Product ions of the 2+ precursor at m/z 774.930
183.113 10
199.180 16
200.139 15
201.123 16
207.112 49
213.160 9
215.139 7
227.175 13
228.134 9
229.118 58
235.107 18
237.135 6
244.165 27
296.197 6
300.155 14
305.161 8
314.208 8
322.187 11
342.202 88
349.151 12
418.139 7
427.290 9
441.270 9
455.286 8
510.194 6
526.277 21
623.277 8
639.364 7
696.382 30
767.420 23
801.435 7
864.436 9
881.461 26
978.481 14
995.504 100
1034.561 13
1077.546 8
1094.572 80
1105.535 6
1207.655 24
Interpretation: IDLLVNNAGIGFFR (prob. 0.99)
Elemental formula: C72H113N19O19
Theoretical neutral mass: 1547.8460 Da
Matched intensity: 74%
Backbone bonds with an ion: 10 of 13
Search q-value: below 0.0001
Explained peaks: 199.18 is internal LL-CO; 201.12 is a2; 213.16 is internal LV; 227.18 is internal LL; 228.13 is internal GIG; 229.12 is b2; 305.16 is y2-NH3; 314.21 is a3; 322.19 is y2; 342.20 is b3; 427.29 is a4; 441.27 is internal DLLV; 455.29 is b4; 526.28 is y4; 639.36 is y5; 696.38 is y6; 767.42 is y7; 864.44 is y8-NH3; 881.46 is y8; 978.48 is y9-NH3; 995.50 is y9; 1077.55 is y10-NH3; 1094.57 is y10; 1207.66 is y11

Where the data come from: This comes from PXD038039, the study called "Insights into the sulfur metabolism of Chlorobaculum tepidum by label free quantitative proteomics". This sample is of Chlorobaculum tepidum TLS origin. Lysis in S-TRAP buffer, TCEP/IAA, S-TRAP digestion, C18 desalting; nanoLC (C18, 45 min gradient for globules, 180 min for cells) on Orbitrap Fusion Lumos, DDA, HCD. Sample details: material: whole cell lysate; time: 40 hours post incubation. Protein cleavage by trypsin. Note that fragmentation was by HCD.